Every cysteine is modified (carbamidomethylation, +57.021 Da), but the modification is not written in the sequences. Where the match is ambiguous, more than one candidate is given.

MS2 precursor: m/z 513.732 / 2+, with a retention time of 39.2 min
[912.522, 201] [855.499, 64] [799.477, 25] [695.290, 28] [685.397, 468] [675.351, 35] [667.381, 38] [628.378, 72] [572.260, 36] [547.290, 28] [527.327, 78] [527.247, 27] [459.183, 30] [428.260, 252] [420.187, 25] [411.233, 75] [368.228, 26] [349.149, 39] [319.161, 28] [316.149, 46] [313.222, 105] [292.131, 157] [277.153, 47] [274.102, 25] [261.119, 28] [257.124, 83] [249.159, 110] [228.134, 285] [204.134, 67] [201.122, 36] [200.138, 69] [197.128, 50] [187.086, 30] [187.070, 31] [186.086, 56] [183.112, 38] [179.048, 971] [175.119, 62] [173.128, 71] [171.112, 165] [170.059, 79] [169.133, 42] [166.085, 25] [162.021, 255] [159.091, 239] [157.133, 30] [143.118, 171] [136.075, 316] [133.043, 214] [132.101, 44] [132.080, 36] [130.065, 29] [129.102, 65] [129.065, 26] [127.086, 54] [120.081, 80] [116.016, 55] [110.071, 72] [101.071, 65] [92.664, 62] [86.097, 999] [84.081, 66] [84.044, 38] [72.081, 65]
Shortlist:
#1 LSDAGQYLC - 98%
Calculated mass: 1025.4488 Da | Share of listed intensity explained: 44% | Protein match: Polymeric immunoglobulin receptor (PIGR, P01833) | Measured neutral mass: 1025.449 Da | Specificity: one end was not made by the enzyme | Stretches of unproven order: L1-S2, A4-Q6
Fragment assignments:
[912.522, 201][n/a] [855.499, 64][n/a] [799.477, 25][n/a] [695.290, 28][n/a] [685.397, 468][n/a] [675.351, 35][n/a] [667.381, 38][n/a] [628.378, 72][n/a] [572.260, 36][b6] [547.290, 28][n/a] [527.327, 78][n/a] [527.247, 27][n/a] [459.183, 30][n/a] [428.260, 252][n/a] [420.187, 25][int. AGQY] [411.233, 75][n/a] [368.228, 26][n/a] [349.149, 39][int. GQY] [319.161, 28][n/a] [316.149, 46][b3] [313.222, 105][n/a] [292.131, 157][y2] [277.153, 47][n/a] [274.102, 25][int. SDA] [261.119, 28][n/a] [257.124, 83][int. AGQ] [249.159, 110][n/a] [228.134, 285][n/a] [204.134, 67][n/a] [201.122, 36][b2] [200.138, 69][n/a] [197.128, 50][n/a] [187.086, 30][n/a] [187.070, 31][n/a] [186.086, 56][n/a] [183.112, 38][b2-H2O] [179.048, 971][y1] [175.119, 62][n/a] [173.128, 71][a2] [171.112, 165][n/a] [170.059, 79][n/a] [169.133, 42][n/a] [166.085, 25][n/a] [162.021, 255][n/a] [159.091, 239][n/a] [157.133, 30][n/a] [143.118, 171][n/a] [136.075, 316][immonium Y] [133.043, 214][immonium C(cam)] [132.101, 44][n/a] [132.080, 36][n/a] [130.065, 29][n/a] [129.102, 65][n/a] [129.065, 26][n/a] [127.086, 54][n/a] [120.081, 80][n/a] [116.016, 55][n/a] [110.071, 72][n/a] [101.071, 65][immonium Q] [92.664, 62][n/a] [86.097, 999][immonium L/I] [84.081, 66][n/a] [84.044, 38][immonium Q-NH3] [72.081, 65][n/a]

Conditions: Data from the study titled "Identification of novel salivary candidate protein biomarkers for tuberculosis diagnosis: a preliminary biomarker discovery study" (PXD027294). This one is from Homo sapiens. Salivary proteins methanol/chloroform precipitated, FASP trypsin digestion, C18 desalting; nanoLC C18 (60 min 6-40% acetonitrile gradient) on Q Exactive Orbitrap, top-10 data-dependent acquisition, positive mode. Experimental condition: material: saliva. Digestion was done with trypsin. Acquired on Q Exactive with HCD.